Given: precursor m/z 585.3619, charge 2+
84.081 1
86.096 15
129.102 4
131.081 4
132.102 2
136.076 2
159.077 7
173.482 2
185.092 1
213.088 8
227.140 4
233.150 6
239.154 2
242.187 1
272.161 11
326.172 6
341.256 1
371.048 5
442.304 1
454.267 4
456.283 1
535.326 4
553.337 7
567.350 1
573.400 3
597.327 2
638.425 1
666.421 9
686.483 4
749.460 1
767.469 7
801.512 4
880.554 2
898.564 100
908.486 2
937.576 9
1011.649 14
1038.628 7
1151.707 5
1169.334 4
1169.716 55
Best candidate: SALPDIKVLTL 0.99
Molecular formula: C54H96N12O16; Calculated mass: 1168.7067 Da; Precursor mass error: +2.2 ppm; Matched intensity: 87%; Neutral mass: 1168.709 Da
Fragment annotation: {"132.102": "y1", "233.150": "y2", "573.400": "y5", "686.483": "y6", "801.512": "y7", "898.564": "y8", "1011.649": "y9", "159.077": "b2", "272.161": "b3", "597.327": "b6", "937.576": "b9", "1038.628": "b10", "880.554": "y8-H2O", "131.081": "a2", "1169.716": "precursor", "185.092": "int. PD-CO", "213.088": "int. PD", "242.187": "int. IK", "326.172": "int. LPD", "341.256": "int. IKV", "442.304": "int. KVLT", "454.267": "int. PDIK", "456.283": "int. DIKV", "553.337": "int. PDIKV", "666.421": "int. PDIKVL", "84.081": "immonium K-NH3", "86.096": "immonium L/I"}

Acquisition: Taxonomy: Homo sapiens. Conditions of this sample: run type: fraction series; strain: SK-N-MC expressing HLA-A*02:01; material: cells; health: Ewing sarcoma; treatment: untreated; extract: HLA class I peptides (bb7.2 immunoprecipitation); fraction: 5. There was no protease digestion in this experiment. Analysis was carried out on Orbitrap Fusion.